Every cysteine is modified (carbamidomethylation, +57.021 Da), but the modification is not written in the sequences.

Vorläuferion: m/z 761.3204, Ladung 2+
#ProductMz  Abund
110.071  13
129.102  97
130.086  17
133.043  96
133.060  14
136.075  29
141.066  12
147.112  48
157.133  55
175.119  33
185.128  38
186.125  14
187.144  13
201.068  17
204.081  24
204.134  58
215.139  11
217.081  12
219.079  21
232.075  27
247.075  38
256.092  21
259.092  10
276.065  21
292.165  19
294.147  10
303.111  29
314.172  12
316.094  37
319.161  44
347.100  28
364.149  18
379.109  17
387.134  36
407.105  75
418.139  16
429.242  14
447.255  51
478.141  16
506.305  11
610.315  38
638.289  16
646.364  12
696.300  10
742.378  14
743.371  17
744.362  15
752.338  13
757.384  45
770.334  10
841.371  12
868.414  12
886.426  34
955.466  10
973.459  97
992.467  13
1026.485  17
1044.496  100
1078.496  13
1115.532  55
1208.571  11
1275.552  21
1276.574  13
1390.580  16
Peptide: MDCAASEFYKDGK, 99%
Modified residues: only the fixed ones
Theoretical neutral mass: 1520.6276 Da
Mass error: -0.9 ppm
Share of listed intensity explained: 72%
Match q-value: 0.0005
Residues the ladder does not order: none
Interpreted peaks: 129.10 is y1-H2O; 130.09 is y1-NH3; 133.04 is imm C(cam); 136.08 is imm Y; 147.11 is y1; 186.13 is y2-H2O; 204.08 is int CA-CO; 204.13 is y2; 217.08 is int SE; 219.08 is a2; 232.08 is int CA; 247.08 is b2; 276.07 is int DC; 292.17 is int YK; 303.11 is int CAA; 319.16 is y3; 347.10 is int DCA; 364.15 is int SEF; 379.11 is a3; 407.11 is b3; 418.14 is int DCAA; 429.24 is y4-H2O; 447.26 is y4; 478.14 is b4; 610.32 is y5; 638.29 is y11(2+); 757.38 is y6; 868.41 is y7-H2O; 886.43 is y7; 973.46 is y8; 1026.49 is y9-H2O; 1044.50 is y9; 1115.53 is y10; 1275.55 is y11; 1390.58 is y12

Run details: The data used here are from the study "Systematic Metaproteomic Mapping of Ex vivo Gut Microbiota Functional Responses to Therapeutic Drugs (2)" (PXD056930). Protein cleavage by trypsin. For these measurements the instrument was Orbitrap Exploris 480 and fragmentation was done by HCD.